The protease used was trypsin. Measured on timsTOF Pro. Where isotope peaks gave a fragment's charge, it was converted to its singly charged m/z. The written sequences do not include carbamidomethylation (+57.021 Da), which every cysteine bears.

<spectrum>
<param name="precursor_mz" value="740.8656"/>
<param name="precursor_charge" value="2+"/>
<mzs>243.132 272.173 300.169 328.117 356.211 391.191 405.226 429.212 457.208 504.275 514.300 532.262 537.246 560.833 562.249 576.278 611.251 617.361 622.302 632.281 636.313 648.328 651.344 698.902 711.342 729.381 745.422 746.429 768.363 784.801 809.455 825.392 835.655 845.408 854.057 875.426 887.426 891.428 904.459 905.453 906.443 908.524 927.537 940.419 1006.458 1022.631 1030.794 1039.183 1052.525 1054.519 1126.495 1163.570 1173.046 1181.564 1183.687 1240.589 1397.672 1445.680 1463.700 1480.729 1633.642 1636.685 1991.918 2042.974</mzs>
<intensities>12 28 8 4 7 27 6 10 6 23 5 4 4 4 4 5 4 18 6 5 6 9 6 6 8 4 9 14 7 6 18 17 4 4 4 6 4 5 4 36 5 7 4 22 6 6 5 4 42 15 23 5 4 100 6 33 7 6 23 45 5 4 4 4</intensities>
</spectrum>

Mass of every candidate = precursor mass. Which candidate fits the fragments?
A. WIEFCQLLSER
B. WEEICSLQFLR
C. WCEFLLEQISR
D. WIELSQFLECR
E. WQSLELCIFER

A, sequence WIEFCQLLSER.

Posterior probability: 0.99
Fragment annotation:
243.132	internal IE
272.173	a2
300.169	b2
391.191	y3
429.212	b3
504.275	y4
576.278	b4
617.361	y5
745.422	y6
887.426	y7-H2O
905.453	y7
1052.525	y8
1163.570	y9-H2O
1181.564	y9
1480.729	parent